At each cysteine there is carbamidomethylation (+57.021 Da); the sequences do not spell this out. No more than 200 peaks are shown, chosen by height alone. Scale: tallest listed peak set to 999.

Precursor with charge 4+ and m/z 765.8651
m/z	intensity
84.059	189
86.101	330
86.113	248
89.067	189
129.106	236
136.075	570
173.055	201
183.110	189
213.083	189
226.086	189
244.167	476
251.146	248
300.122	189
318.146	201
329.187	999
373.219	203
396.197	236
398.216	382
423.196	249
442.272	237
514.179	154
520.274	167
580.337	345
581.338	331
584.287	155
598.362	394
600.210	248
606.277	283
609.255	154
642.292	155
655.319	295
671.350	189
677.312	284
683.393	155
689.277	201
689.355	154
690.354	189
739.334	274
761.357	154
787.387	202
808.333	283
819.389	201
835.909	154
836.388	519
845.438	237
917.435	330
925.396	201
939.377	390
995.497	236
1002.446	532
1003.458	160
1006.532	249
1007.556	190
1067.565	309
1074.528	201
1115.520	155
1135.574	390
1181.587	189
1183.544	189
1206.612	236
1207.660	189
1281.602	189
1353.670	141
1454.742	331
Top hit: (+43.01)-TIALVGLGDQDTYSETFAEGIFHIYEK, possible, 40%; something else, possible, 60%
Observed mass: 3059.431 Da
Peak assignments: 689.355 (y5), 1006.532 (y8), 1135.574 (y9), 1206.612 (y10), 1353.670 (y11), 1454.742 (y12), 835.909 (y14++), 917.435 (y15++), 329.187 (b3), 442.272 (b4), 598.362 (b6), 671.350 (y5-H2O), 819.389 (y6-NH3), 580.337 (b6-H2O), 761.357 (precursor-H2O++++), 398.216 (int. IFH), 136.075 (immonium Y)

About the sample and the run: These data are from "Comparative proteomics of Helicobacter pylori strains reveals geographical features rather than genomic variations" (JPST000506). Conditions of this sample: organism: Helicobacter pylori. The digesting enzyme was trypsin.